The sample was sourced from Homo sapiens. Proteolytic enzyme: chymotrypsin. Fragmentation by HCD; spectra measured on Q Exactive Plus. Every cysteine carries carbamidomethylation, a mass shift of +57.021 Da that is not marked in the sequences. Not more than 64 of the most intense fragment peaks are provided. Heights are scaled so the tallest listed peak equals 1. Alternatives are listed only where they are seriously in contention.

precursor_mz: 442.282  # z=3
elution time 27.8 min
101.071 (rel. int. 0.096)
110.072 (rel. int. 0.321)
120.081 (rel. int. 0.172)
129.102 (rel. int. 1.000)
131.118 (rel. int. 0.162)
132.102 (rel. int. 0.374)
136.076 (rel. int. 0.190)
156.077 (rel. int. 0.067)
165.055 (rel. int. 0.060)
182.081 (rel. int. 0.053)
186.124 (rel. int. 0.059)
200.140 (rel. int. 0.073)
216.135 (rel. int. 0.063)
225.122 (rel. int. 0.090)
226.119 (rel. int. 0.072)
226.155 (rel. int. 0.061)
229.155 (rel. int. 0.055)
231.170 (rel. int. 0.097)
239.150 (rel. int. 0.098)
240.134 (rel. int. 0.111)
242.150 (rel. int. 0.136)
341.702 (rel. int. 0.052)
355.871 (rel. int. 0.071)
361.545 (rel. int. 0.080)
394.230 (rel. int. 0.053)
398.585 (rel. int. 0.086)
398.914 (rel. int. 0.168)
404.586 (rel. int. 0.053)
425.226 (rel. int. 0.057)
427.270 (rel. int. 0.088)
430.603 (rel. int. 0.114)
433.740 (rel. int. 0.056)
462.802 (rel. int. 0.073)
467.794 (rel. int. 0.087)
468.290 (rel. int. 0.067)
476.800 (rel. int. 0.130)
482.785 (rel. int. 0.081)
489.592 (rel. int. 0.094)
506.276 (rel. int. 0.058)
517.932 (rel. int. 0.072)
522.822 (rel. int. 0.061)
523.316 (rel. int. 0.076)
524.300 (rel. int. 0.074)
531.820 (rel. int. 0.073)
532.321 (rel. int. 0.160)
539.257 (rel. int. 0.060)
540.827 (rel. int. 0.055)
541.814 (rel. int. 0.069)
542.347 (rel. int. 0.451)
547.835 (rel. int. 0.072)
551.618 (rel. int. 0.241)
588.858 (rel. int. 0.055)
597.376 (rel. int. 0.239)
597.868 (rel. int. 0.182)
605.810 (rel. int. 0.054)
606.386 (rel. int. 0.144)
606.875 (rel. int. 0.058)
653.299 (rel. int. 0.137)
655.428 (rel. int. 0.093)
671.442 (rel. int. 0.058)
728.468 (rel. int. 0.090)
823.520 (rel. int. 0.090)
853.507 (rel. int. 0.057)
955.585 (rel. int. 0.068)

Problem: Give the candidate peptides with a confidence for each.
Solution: IQKNLGPKSKVL - secure

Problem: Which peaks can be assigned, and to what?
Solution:
mz,ion
132.102,y1 +L
231.170,y2 +V
671.442,y6
728.468,y7 +G
955.585,y9 +NL
542.347,y10 2+ +K
606.386,y11 2+ +Q
404.586,y11 3+
242.150,b2 +IQ
597.376,b5 +KNL
547.835,b10 2+
597.868,y11-NH3 2+
225.122,b2-NH3
588.858,b11-NH3 2+
101.071,Imm-Q